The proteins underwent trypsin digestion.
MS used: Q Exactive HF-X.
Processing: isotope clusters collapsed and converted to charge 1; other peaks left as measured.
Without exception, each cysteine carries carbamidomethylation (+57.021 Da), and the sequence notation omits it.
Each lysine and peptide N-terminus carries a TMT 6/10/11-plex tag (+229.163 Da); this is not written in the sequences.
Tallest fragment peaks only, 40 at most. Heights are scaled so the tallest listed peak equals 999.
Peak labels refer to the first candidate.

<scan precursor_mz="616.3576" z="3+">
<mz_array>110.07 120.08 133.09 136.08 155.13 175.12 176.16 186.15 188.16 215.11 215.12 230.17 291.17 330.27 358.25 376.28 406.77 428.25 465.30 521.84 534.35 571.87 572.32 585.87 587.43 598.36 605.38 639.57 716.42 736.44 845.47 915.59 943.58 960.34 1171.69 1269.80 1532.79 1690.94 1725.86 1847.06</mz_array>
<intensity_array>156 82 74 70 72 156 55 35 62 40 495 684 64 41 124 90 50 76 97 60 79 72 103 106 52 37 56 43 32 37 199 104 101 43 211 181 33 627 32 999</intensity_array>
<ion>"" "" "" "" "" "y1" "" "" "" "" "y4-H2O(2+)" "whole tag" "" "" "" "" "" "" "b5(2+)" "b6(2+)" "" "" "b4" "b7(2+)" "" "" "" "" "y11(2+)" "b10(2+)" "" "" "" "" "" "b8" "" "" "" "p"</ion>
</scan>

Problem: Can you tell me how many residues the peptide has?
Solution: 13 residues.

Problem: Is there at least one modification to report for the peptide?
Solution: The answer is no.

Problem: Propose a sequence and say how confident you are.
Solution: GEGVKLQVMANSR (confidence 99%)